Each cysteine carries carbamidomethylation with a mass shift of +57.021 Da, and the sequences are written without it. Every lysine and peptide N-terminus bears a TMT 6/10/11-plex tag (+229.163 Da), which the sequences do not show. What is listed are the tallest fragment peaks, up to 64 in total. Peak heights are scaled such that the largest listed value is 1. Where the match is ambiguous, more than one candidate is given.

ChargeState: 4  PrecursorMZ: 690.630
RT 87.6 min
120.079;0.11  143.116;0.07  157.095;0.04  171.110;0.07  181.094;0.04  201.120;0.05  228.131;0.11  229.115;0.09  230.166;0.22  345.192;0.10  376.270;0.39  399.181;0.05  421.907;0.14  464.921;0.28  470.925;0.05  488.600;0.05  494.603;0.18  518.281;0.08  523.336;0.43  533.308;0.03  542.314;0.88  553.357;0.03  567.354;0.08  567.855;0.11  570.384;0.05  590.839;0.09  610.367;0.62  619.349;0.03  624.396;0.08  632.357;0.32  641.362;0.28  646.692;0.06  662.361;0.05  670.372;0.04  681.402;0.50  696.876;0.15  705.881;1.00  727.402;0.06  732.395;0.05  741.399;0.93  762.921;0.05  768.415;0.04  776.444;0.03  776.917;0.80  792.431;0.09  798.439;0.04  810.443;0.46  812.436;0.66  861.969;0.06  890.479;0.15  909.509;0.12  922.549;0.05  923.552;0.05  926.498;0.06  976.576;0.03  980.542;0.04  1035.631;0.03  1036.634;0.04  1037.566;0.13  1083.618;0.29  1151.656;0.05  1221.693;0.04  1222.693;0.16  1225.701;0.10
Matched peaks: 376.270 = y1; 523.336 = y2; 610.367 = y3; 681.402 = y4; 810.443 = y5; 909.509 = y6; 980.542 = y7; 1037.566 = y8; 570.384 = b3; 1083.618 = b8; 542.314 = b8(2+); 590.839 = b9(2+); 641.362 = b10(2+); 705.881 = b11(2+); 741.399 = b12(2+); 776.917 = b13(2+); 812.436 = b14(2+); 861.969 = b15(2+); 890.479 = b16(2+); 792.431 = y5-H2O; 553.357 = b3-NH3; 533.308 = b8-H2O(2+); 632.357 = b10-H2O(2+); 696.876 = b11-H2O(2+); 732.395 = b12-H2O(2+); 143.116 = AV-CO internal; 157.095 = VG internal; 171.110 = AV internal; 201.120 = VE-CO internal; 228.131 = AVG internal; 229.115 = VE internal; 399.181 = PTEA internal; 120.079 = immonium F; 230.166 = tag ion
Possible identities: {"RLAPITSDPTEAAAVGAVEASFK": 0.99}
PTMs: only the fixed ones
Chemical formula: C117[13C]8H205N29[15N]2O38
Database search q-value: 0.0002
Source protein: Pyruvate kinase PKM (Pkm, P52480)
Location: 400-422
Organism: Mus musculus
Neutral mass: 2758.491 Da
Order taken from the database: R1-A3, P4-D8

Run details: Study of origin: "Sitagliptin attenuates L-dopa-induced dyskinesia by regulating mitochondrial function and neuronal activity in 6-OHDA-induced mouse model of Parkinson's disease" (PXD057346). The sample under study is from Mus musculus. The proteins were cleaved with trypsin. Note that the data were acquired on Orbitrap Exploris 240 with HCD fragmentation.